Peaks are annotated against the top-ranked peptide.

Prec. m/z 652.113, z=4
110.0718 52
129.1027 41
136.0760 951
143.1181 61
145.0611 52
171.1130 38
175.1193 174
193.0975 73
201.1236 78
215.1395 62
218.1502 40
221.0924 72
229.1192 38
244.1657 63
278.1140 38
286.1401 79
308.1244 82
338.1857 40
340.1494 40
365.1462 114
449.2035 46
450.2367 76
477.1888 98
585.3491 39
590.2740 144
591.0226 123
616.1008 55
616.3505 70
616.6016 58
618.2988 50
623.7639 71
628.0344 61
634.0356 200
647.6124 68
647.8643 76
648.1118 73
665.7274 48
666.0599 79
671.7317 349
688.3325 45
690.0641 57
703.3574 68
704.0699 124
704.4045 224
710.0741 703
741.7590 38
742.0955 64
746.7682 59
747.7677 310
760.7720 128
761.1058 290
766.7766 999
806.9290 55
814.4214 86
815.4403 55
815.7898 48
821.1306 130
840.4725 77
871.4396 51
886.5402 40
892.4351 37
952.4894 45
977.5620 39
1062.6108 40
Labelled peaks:
175.1193: y1
591.0226: y14^3+
634.0356: y15^3+
671.7317: y16^3+
710.0741: y17^3+
747.7677: y18^3+
766.7766: y19^3+
821.1306: y20^3+
616.1008: y20^4+
145.0611: b2
308.1244: b3
365.1462: b4
688.3325: b7-H2O
647.6124: precursor-H2O^4+
143.1181: internal GL-CO
171.1130: internal GL
193.0975: internal GY-CO
201.1236: internal LD-CO
221.0924: internal GY
229.1192: internal LD
278.1140: internal GYG
286.1401: internal GLD
449.2035: internal YGLD
136.0760: imm Y
616.3505: y20^4+ iso1
616.6016: y20^4+ iso2
647.8643: precursor-H2O^4+ iso1
648.1118: precursor-H2O^4+ iso2
Best match: SGYGLDLETELKMLRVIERARR
Assignment confidence: 0.90
Modified residues: none | Elemental formula: C112H193N35O34S | Monoisotopic mass: 2604.4170 Da | Explained intensity: 66% | Precursor neutral mass: 2604.423 Da

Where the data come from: Origin (species): Homo sapiens. The protein sample was treated with trypsin for digestion. Precursors were fragmented using HCD.